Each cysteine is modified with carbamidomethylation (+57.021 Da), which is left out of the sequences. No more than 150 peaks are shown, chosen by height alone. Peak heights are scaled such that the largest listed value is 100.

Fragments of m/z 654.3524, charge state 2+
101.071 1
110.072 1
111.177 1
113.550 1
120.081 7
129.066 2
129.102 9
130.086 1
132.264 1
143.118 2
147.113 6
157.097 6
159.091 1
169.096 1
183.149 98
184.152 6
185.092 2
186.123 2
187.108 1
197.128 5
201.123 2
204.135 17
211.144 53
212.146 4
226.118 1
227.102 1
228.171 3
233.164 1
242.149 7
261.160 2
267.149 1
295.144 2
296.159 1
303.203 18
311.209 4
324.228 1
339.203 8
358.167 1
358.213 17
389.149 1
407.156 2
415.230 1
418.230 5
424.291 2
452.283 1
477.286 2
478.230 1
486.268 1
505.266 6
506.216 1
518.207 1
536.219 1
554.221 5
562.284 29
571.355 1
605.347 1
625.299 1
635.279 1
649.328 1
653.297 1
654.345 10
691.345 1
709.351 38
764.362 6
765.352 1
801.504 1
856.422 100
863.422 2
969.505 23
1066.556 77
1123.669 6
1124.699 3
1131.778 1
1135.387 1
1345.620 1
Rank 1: AGLPIFFGSDVGK
Estimated confidence: 0.99
Next best: -
Modifications: none
Matched intensity: 88%
Order not fixed by the main ion series: A1-G2
Peak annotations:
101.07 → a2
120.08 → F immonium
129.07 → b2
129.10 → y1-H2O
130.09 → y1-NH3
147.11 → y1
157.10 → int VG
183.15 → int LP-CO
184.15 → int LP-CO iso1
186.12 → y2-H2O
187.11 → y2-NH3
204.14 → y2
211.14 → int LP
212.15 → int LP iso1
233.16 → int IF-CO
242.15 → b3
261.16 → int IF
267.15 → int FF-CO
295.14 → int FF
303.20 → y3
311.21 → a4
324.23 → int LPI
339.20 → b4
358.21 → int PIF
407.16 → int FGSD
418.23 → y4
424.29 → a5
452.28 → b5
505.27 → y5
562.28 → y6
691.35 → y7-H2O
709.35 → y7
856.42 → y8
969.51 → y9
1066.56 → y10

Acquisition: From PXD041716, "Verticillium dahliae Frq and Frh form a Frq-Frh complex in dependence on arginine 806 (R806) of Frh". The sample was sourced from Verticillium dahliae JR2. Recorded for this sample: strain: JR2; material: mycelium; medium: simulated xylem medium; time: 2 days; extract: GFP pull-down eluate. The protein sample was treated with trypsin for digestion. Instrument: Q Exactive HF. Fragment m/z values are singly charged equivalents where a charge could be assigned, and as recorded otherwise.